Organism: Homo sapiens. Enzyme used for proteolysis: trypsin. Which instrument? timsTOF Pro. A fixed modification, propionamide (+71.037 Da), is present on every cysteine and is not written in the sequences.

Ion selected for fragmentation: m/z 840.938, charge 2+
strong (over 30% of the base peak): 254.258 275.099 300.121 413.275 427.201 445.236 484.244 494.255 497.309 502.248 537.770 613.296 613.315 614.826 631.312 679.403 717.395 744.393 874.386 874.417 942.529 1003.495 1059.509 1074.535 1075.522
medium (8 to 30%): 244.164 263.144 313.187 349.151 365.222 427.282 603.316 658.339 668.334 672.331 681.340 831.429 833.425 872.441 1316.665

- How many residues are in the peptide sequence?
  The peptide has 15 residues.

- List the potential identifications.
  LSPDAFIQMALQLAY
Reliability: 0.99

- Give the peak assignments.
  int(SPD) = 300.121, int(ALQ) = 313.187, b5 = 484.244, y4 = 494.255, a6 = 603.316, b6-H2O = 613.296, b6 = 631.312, b7 = 744.393, b8 = 872.441, b9 = 1003.495, b10 = 1074.535

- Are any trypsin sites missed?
  None.

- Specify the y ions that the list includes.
  y4.